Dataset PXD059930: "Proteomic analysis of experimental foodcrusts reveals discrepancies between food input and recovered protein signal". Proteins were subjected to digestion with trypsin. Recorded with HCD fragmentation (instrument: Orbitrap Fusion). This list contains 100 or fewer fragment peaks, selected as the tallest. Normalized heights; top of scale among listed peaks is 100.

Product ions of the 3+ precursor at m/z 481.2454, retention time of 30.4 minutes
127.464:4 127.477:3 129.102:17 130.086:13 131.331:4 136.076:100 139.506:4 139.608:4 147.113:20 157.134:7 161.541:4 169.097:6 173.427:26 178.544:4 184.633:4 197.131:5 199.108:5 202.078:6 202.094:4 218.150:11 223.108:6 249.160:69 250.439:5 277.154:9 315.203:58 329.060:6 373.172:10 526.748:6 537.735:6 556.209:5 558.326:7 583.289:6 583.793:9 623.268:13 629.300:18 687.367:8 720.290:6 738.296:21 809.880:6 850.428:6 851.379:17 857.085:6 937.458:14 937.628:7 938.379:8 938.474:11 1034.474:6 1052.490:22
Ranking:
  LYIDSYEKDPAK - very high, 99%
Mods: none; Precursor error: +0.5 ppm; Share of listed intensity explained: 64%; Precursor neutral mass: 1440.714 Da; Order taken from the database: L1-Y2, K8-D9
Interpreted peaks: {"136.076": "imm Y", "249.160": "a_2", "315.203": "y_3", "1052.490": "y_9", "147.113": "y_1", "129.102": "y_1-H2O", "937.458": "y_8", "130.086": "y_1-NH3", "218.150": "y_2", "373.172": "EKD internal", "583.793": "y_10 2+ M+1", "277.154": "b_2", "687.367": "y_6", "558.326": "y_5", "850.428": "y_7", "583.289": "y_10 2+", "526.748": "y_9 2+", "1034.474": "y_9-H2O", "169.097": "PA internal"}